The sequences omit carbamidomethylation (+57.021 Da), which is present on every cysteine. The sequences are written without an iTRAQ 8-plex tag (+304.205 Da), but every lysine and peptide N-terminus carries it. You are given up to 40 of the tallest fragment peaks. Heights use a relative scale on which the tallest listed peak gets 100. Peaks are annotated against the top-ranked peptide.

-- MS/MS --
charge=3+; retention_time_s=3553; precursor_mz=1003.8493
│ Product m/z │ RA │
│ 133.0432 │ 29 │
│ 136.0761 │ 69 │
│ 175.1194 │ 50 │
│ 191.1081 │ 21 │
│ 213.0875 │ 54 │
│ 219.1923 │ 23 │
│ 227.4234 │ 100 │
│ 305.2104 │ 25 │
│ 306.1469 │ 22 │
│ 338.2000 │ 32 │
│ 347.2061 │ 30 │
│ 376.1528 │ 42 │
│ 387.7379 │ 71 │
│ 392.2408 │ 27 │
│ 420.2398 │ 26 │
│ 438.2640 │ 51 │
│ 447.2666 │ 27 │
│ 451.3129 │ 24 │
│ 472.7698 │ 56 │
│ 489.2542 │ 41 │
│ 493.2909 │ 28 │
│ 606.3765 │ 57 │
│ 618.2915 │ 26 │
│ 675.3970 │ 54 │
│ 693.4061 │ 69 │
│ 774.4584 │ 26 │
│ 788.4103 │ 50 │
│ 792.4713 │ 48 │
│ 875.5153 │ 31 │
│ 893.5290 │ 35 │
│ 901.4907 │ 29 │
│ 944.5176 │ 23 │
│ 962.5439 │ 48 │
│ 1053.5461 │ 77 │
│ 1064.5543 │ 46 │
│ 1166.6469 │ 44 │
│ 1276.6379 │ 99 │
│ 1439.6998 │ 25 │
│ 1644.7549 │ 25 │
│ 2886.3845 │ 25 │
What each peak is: y1 +R at 175.1194, y3 +WQ at 489.2542, y4 +E at 618.2915, y6 +AV at 788.4103, y7 +I at 901.4907, y8 +Y at 1064.5543, y10 +PD at 1276.6379, y11 +Y at 1439.6998, b1 +S at 392.2408, b2 +T at 493.2909, b3 +L at 606.3765, b4 +S at 693.4061, b5 +V at 792.4713, b6 +T at 893.5290, b7 +C at 1053.5461, b8 +L at 1166.6469, b4-H2O at 675.3970, b5-H2O at 774.4584, b6-H2O at 875.5153, internal PD at 213.0875, internal TGF at 306.1469, internal YPD at 376.1528, imm. C(cam) at 133.0432, imm. Y at 136.0761, tag ion at 305.2104
Plausible peptides:
1. STLSVTCLVTGFYPDYIAVEWQR (0.99)
Modifications: only the fixed ones
Chemical formula: C131[13C]7H209N32[15N]O40S
Error: +0.0 ppm
Backbone bonds with an ion: 16 of 22
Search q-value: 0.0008
Observed mass: 3008.526 Da

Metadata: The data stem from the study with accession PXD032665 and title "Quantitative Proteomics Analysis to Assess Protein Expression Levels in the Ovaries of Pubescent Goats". The sample material stems from Capra hircus. Recorded for this sample: strain: Anhui white goat; material: ovary; itraq mix: prepubertal and pubertal ovaries. The proteins underwent trypsin digestion. MS/MS acquired on Q Exactive HF.